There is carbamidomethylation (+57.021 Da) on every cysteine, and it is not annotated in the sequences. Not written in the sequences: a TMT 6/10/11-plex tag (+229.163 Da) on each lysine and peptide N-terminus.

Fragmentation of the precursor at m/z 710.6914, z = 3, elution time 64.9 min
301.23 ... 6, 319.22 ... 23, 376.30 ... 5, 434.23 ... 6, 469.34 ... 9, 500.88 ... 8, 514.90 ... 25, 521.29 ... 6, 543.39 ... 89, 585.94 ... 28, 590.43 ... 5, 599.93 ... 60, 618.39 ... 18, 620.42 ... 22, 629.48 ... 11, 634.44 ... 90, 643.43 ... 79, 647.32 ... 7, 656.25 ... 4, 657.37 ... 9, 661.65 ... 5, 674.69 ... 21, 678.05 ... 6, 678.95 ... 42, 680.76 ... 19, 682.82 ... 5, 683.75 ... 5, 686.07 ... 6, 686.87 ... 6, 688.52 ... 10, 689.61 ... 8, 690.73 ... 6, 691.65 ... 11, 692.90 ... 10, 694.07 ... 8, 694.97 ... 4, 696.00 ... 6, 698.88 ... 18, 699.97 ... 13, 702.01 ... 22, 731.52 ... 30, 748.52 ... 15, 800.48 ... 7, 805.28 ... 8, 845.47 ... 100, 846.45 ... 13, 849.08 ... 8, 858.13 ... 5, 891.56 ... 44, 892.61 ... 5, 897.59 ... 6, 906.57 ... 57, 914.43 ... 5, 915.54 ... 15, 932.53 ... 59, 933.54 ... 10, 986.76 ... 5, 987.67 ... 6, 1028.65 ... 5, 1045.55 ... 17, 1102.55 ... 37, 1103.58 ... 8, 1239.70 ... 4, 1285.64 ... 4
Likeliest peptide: APGYICHGLSPGGLSN[Deamidated]GSR - 99%
Formula: C88[13C]4H145N26[15N]O29S
Precursor error: -0.1 ppm
Cleavages seen: 13 of 18
Species: Homo sapiens
Order not shown by the fragments: P2-Y4, G17-R19
Identified fragments:
319.22 → y3
434.23 → y4
514.90 → b7++ or y11-NH3++
521.29 → y5
543.39 → b8++
590.43 → a4
599.93 → b9++
618.39 → b4
620.42 → y13++
634.44 → y6
643.43 → b10++
731.52 → b5
748.52 → y8
845.47 → y9
846.45 → y9 isotope
849.08 → b15++
858.13 → y17-H2O++
891.56 → b6
892.61 → b6 isotope
897.59 → b16-H2O++
906.57 → b16++
915.54 → y18++
932.53 → y10
933.54 → y10 isotope
1028.65 → b7
1045.55 → y11
1102.55 → y12
1103.58 → y12 isotope
1239.70 → y13
1285.64 → b10

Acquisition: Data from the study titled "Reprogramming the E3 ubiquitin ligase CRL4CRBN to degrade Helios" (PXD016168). organism=Homo sapiens. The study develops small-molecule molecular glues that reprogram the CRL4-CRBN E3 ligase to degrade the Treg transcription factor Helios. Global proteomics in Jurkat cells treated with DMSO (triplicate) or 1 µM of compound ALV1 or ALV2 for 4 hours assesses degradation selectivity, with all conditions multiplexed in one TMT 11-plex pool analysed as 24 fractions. Sample conditions: run type: fraction series; strain: Jurkat; material: cells; health: T-cell acute lymphoblastic leukemia cell line; time: 4 hours; tmt channels: vehicle (DMSO) x3, ALV1 1 µM, ALV2 1 µM; fraction: 8. Enzyme used for proteolysis: trypsin. Setup: Orbitrap Fusion Lumos, CID. Fragment m/z values are accurate only to about 0.5.